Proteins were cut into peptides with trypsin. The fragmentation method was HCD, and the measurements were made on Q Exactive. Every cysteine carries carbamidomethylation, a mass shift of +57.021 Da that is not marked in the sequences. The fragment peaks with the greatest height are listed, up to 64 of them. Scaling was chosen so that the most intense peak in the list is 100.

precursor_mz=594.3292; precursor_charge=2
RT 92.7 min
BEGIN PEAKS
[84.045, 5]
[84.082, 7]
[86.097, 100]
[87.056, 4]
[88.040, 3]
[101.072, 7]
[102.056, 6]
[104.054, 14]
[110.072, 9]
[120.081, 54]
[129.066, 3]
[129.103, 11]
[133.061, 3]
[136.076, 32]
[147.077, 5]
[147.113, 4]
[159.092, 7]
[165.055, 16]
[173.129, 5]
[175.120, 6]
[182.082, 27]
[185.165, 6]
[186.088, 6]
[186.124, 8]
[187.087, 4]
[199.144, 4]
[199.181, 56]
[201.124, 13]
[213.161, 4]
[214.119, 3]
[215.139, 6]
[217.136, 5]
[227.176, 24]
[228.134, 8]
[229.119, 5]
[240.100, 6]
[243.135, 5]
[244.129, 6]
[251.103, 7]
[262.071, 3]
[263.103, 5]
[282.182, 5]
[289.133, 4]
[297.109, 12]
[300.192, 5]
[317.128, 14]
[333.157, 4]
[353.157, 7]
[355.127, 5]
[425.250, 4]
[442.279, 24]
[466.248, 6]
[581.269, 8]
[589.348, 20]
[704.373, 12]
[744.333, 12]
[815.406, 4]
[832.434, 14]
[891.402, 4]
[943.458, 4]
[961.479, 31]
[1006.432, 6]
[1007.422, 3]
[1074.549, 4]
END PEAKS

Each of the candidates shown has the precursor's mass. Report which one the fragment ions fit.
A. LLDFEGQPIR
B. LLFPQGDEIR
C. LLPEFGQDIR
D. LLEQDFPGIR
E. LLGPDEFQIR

D (LLEQDFPGIR). Matches among the b and y ions: 4 for A, 4 for B, 4 for C, 7 for D and 4 for E.

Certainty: very strong
Peak annotations: {"L/I immonium": 86.097, "a2": 199.181, "F immonium": 120.081, "y8": 961.479, "y4": 442.279, "b2": 227.176, "y5": 589.348, "y7": 832.434, "y6": 704.373, "Q immonium": 101.072, "int. LE-CO": 215.139, "E immonium": 102.056, "y1": 175.120, "int. LE": 243.135, "E-H2O immonium": 84.045, "int. DF": 263.103, "y8-H2O": 943.458, "y4-NH3": 425.250, "y7-NH3": 815.406, "D immonium": 88.040}